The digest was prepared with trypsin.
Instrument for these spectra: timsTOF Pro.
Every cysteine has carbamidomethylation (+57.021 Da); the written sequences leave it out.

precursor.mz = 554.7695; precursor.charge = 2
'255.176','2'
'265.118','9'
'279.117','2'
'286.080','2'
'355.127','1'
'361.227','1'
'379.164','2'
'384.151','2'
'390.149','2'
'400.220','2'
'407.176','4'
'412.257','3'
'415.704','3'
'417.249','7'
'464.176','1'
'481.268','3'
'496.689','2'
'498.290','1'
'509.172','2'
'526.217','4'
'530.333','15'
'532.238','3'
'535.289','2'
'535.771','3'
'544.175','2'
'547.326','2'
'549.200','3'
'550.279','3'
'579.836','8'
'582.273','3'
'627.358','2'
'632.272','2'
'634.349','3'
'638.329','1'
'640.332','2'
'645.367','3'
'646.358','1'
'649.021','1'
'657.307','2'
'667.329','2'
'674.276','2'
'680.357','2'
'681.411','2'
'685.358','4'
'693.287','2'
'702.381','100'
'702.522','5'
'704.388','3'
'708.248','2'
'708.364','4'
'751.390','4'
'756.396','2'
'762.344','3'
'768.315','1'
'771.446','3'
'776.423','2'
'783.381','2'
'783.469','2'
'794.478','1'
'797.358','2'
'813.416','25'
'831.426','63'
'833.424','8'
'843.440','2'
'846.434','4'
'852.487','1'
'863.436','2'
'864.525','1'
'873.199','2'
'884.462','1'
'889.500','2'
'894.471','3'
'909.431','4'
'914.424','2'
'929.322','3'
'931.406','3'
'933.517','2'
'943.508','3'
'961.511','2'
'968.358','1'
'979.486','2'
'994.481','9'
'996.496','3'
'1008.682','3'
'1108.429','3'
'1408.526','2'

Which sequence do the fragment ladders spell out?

Neutral precursor mass: 1107.524 Da, from m/z 554.7695 at charge 2+.

y series, C-terminal end first, starting from the mass of water plus a proton (19.018):
y ion 417.249: +398.231 = an open gap
y ion 530.333: +113.084 = L/I
y ion 645.367: +115.034 = D
y ion 702.381: +57.014 = G
y ion 831.426: +129.045 = E
y ion 994.481: +163.055 = Y
Gap between the last y ion and the whole peptide (MH+): 114.05 = a mass that would fit N, or G + G

Combined: (114.05 Da)YEGDL(398.231 Da). These steps give only the mass of each gap. L is written for L/I.

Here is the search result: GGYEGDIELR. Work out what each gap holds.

Gap 114.05 -> GG (114.043)
Gap 398.231 -> ELR (398.228)
The peptide's calculated mass is 1107.520 Da.

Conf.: near certain, 99%
Assignments: 417.249 -> y(3), 530.333 -> y(4), 645.367 -> y(5), 702.381 -> y(6), 831.426 -> y(7), 994.481 -> y(8), 464.176 -> b(5), 400.220 -> y(3)-NH3, 627.358 -> y(5)-H2O, 685.358 -> y(6)-NH3, 813.416 -> y(7)-H2O, 674.276 -> b(7)-H2O